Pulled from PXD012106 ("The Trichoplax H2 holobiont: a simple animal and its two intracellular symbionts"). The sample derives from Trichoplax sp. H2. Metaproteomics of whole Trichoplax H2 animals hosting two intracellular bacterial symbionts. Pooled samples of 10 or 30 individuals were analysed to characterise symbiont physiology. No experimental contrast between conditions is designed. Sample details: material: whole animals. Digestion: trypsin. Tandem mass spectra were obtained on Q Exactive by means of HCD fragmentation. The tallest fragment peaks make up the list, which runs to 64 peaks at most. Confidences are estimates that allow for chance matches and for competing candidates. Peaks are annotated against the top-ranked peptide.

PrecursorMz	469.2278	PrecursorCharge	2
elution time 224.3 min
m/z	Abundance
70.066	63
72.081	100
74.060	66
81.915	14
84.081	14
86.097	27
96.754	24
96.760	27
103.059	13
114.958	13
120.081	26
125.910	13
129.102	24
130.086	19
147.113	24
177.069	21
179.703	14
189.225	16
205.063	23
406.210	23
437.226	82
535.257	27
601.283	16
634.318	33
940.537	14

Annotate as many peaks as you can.
y1 = 147.113; y3 = 406.210; y4 = 535.257; y5 = 634.318; b2 = 205.063; y1-H2O = 129.102; y1-NH3 = 130.086; a2 = 177.069; prec-CH4SO++ = 437.226; imm V = 72.081; imm K-NH3 = 84.081

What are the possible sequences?
  M[Oxidation]GVVEC[Carbamidomethyl]VK, probability 99%